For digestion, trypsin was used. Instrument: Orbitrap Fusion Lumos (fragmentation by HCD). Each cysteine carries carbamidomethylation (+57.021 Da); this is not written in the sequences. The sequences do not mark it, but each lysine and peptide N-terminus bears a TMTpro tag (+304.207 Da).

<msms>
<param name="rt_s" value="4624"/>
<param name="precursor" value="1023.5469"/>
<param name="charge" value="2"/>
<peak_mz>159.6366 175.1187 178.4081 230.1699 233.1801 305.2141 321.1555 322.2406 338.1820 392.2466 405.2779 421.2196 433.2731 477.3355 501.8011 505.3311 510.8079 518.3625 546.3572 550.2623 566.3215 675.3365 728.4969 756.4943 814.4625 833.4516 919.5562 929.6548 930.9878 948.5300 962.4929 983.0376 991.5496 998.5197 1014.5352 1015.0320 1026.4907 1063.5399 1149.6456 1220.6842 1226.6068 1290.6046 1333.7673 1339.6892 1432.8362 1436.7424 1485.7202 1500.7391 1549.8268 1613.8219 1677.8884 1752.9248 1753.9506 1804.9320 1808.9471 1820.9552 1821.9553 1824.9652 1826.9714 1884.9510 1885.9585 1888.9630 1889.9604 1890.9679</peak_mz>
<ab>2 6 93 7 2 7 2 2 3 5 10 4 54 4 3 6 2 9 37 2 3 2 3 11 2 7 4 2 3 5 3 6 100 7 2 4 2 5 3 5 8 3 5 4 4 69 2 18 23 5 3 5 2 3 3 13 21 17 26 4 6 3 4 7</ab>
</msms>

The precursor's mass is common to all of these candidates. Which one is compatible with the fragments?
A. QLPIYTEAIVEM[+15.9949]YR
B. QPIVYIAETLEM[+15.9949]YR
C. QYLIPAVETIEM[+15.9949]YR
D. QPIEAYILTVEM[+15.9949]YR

Candidate A, QLPIYTEAIVEM[+15.9949]YR.

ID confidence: almost certain, 99%
Peak identities: 175.1187 is y1+, 338.1820 is y2+, 1026.4907 is y8+, 1290.6046 is y10+, 1500.7391 is y12+, 1613.8219 is y13+, 433.2731 is b1+, 546.3572 is b2+, 756.4943 is b4+, 919.5562 is b5+, 1149.6456 is b7+, 1220.6842 is b8+, 1333.7673 is b9+, 1432.8362 is b10+, 321.1555 is y2-NH3+, 421.2196 is y3-CH4SO+, 550.2623 is y4-CH4SO+, 833.4516 is y7-CH4SO+, 962.4929 is y8-CH4SO+, 1063.5399 is y9-CH4SO+, 1226.6068 is y10-CH4SO+, 1339.6892 is y11-CH4SO+, 1436.7424 is y12-CH4SO+, 1549.8268 is y13-CH4SO+, 405.2779 is a1+, 518.3625 is a2+, 728.4969 is a4+, 991.5496 is precursor-CH4SO++, 1014.5352 is precursor-H2O++, 1015.0320 is precursor-NH3++, 675.3365 is internal PIYTEA, 305.2141 is whole tag